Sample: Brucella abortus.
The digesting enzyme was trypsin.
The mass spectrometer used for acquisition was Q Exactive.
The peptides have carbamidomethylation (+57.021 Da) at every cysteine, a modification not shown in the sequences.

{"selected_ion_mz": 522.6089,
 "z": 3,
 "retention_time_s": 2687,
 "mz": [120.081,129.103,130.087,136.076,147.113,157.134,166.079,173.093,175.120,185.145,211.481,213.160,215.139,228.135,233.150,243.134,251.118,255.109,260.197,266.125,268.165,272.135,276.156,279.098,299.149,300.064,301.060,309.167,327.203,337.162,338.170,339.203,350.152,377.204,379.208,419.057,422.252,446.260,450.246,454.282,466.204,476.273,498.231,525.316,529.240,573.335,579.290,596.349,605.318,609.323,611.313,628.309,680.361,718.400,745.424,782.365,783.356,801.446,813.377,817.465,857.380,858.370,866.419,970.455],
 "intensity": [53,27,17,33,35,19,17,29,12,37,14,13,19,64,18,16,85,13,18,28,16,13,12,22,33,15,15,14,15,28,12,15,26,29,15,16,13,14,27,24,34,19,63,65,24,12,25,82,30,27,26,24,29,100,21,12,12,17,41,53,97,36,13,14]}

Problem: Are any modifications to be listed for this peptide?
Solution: The answer is no.

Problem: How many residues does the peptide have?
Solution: It contains 14 residues.

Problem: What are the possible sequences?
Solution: DYIHVNDLAAGHLK (99%)

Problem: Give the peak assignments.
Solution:
129.103  y1-H2O
130.087  y1-NH3
136.076  Imm-Y
147.113  y1
260.197  y2
266.125  internal AGH
279.098  b2
337.162  internal AAGH
379.208  internal AGHL
454.282  y4
466.204  internal HVND
525.316  y5
529.240  b4
596.349  y6
628.309  b5
857.380  b7
970.455  b8

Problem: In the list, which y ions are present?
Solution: y1, y2, y4, y5 and y6.